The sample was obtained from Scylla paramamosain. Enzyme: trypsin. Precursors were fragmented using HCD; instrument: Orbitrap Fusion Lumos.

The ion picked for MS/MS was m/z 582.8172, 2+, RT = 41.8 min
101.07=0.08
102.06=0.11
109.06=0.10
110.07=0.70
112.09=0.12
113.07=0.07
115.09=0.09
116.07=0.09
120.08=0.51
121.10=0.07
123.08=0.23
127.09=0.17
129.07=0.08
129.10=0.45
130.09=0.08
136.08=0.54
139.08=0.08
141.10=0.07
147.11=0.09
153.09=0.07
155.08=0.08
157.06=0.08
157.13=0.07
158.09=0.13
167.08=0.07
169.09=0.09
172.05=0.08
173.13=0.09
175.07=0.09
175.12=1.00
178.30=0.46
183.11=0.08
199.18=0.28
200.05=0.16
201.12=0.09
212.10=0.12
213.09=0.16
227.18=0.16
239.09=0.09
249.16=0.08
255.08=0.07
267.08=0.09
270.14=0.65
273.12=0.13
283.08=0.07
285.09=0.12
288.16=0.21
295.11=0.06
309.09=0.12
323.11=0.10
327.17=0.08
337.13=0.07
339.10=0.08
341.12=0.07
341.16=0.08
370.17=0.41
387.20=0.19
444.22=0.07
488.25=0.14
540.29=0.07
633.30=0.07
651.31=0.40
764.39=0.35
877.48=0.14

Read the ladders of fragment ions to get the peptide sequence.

Neutral precursor mass: 1163.620 Da, from m/z 582.8172 at charge 2+.

y ions: C-terminus first, starting mass water plus a proton (19.018):
y1 175.12: +156.10 = R
y3 387.20: +212.08 = a gap consistent with D + P
y4 488.25: +101.05 = T
y5 651.31: +163.06 = Y
y6 764.39: +113.08 = L/I
y7 877.48: +113.09 = L/I
From the last y ion up to MH+: 287.15 = a gap consistent with M + R

From a start of one proton (1.007), the b ions read from the N-terminal end:
b2 175.07: +174.06 = a gap consistent with A + C, or S + S
b3 288.16: +113.09 = L/I

That gives <gap 174.06>LLLYT<gap 212.08>R; these steps do not settle the rest. Any L could be I.

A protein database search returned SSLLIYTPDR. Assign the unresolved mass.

174.06 = SS (calculated 174.064)
212.08 = PD (calculated 212.080)
Whole peptide: calculated 1163.619 Da, measured 1163.620.

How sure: 0.99
Fragment assignments: 112.09 immonium R-NH3, 136.08 immonium Y, 157.06 b(2)-H2O, 158.09 y(1)-NH3, 173.13 int. SL-CO, 175.07 b(2), 175.12 y(1), 183.11 int. SL-H2O, 199.18 int. LL-CO, 201.12 int. SL, 213.09 int. PD, 227.18 int. LL, 270.14 b(3)-H2O, 273.12 y(2)-NH3, 288.16 b(3), 370.17 y(3)-NH3, 387.20 y(3), 488.25 y(4), 633.30 y(5)-H2O, 651.31 y(5), 764.39 y(6), 877.48 y(7)